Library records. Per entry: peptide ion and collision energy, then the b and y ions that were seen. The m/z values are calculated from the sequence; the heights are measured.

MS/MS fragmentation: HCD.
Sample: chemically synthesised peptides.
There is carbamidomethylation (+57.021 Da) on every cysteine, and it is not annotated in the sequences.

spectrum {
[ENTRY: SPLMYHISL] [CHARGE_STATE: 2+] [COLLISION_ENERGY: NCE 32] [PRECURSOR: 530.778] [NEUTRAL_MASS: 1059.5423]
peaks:
110.071:100 imm. H
132.102:34 y1
185.092:92 b2
219.134:57 y2
298.176:40 b3
365.173:12 b6++
421.715:13 b7++
429.217:16 b4
469.277:33 y4
487.262:5 y8++
}

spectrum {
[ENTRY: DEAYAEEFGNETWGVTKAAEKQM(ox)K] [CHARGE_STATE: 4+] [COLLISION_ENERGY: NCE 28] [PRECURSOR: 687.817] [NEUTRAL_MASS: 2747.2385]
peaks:
147.113:46 y1
245.077:100 b2
294.148:7 y2
316.114:55 b3
479.177:10 b4
525.784:7 y9++
550.214:8 b5
550.302:8 y4
603.829:21 y11++
679.344:15 y5
696.869:21 y12++
747.393:17 y13++
811.914:10 y14++
821.419:10 y7
897.446:31 y16++
970.980:25 y17++
1035.502:15 y18++
}

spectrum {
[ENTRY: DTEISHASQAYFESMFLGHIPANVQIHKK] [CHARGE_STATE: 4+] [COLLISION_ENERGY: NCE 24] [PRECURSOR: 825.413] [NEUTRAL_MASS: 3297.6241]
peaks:
147.113:20 y1
217.082:14 b2
412.267:13 y3
520.736:41 b10++
574.351:14 y10++
602.267:42 b11++
650.352:12 y17+++
653.409:16 y5
671.391:72 y12++
675.802:16 b12++
683.299:12 b6
699.375:14 y18+++
727.933:27 y13++
740.323:23 b13++
777.409:13 y20+++
783.839:21 b14++
801.467:51 y14++
820.095:100 y21+++
866.988:36 y15++
910.504:96 y16++
947.482:40 y25+++
969.427:20 b9
975.025:74 y17++
1028.190:29 y27+++
1034.611:44 y9
1040.464:83 b10
1048.559:94 y18++
1051.513:15 b28+++
1147.695:14 y10
1203.528:52 b11
1274.084:13 b23++
1387.648:12 b25++
}

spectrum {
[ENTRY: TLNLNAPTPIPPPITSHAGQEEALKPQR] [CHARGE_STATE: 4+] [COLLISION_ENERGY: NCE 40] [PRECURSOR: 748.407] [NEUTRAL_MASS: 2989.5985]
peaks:
175.119:95 y1
215.139:55 b2
303.178:18 y2
329.182:39 b3
400.230:79 y3
421.248:9 y7++
442.266:8 b4
528.325:20 y4
556.309:10 b5
587.980:22 y16+++
613.828:7 y11++
620.331:82 y17+++
627.346:34 b6
641.409:15 y5
652.681:26 y18+++
682.357:17 y12++
712.446:23 y6
725.873:18 y13++
776.397:28 y14++
832.939:9 y15++
841.489:10 y7
881.466:49 y16++
929.992:100 y17++
970.532:17 y8
978.518:75 y18++
1155.612:37 y10
1226.649:31 y11
1363.708:18 y12
1450.740:15 y13
1551.787:11 y14
1761.924:10 y16
}

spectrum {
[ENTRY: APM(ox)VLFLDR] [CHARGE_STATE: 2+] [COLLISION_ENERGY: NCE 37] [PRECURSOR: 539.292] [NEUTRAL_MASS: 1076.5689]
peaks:
169.097:11 b2
175.119:49 y1
290.146:7 y2
316.133:9 b3
403.230:14 y3
415.201:6 b4
503.773:31 y8++
550.298:60 y4
663.382:91 y5
762.451:100 y6
909.486:25 y7
}

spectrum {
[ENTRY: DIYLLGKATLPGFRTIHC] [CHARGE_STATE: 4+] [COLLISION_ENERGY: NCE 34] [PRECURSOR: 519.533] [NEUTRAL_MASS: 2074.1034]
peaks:
179.048:74 y1
229.118:43 b2
316.107:24 y2
329.832:6 y8+++
392.182:11 b3
417.208:1 y6++
429.191:2 y3
445.719:2 y7++
467.587:9 y12+++
486.594:20 y13+++
494.245:76 y8++
505.266:3 b4
524.289:63 y14+++
530.239:1 y4
550.787:10 y9++
561.984:40 y15+++
601.311:9 y10++
616.338:100 y16+++
618.350:1 b5
636.830:29 y11++
654.033:1 y17+++
686.340:1 y5
700.877:8 y12++
729.388:33 y13++
785.930:28 y14++
833.409:1 y6
842.472:4 y15++
890.430:4 y7
987.483:33 y8
1100.567:2 y9
1201.615:2 y10
1272.652:1 y11
}

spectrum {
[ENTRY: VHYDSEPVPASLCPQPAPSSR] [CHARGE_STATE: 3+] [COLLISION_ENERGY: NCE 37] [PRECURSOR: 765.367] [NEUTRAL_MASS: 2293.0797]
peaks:
175.119:9 y1
223.622:2 y4++
237.135:23 b2
262.151:2 y2
307.666:2 y6++
349.183:2 y3
400.198:15 b3
414.680:3 b7++
420.222:5 y8++
446.236:20 y4
464.214:2 b8++
500.237:3 y9++
512.740:3 b9++
515.225:11 b4
517.273:5 y5
602.257:6 b5
614.326:79 y6
684.340:2 y13++
731.299:39 b6
742.384:5 y7
828.352:12 b7
839.437:100 y8
927.421:36 b8
999.468:20 y9
1095.510:2 b10
1112.552:4 y10
1182.543:3 b11
1199.584:6 y11
1270.621:3 y12
1367.674:8 y13
}

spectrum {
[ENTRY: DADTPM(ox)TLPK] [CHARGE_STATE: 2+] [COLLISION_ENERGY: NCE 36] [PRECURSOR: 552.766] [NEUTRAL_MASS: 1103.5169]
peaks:
147.113:16 y1
187.071:93 b2
244.166:88 y2
302.098:45 b3
351.696:38 y6++
357.250:14 y3
402.220:2 y7++
403.146:16 b4
458.297:15 y4
605.333:9 y5
702.385:100 y6
803.433:22 y7
918.460:23 y8
}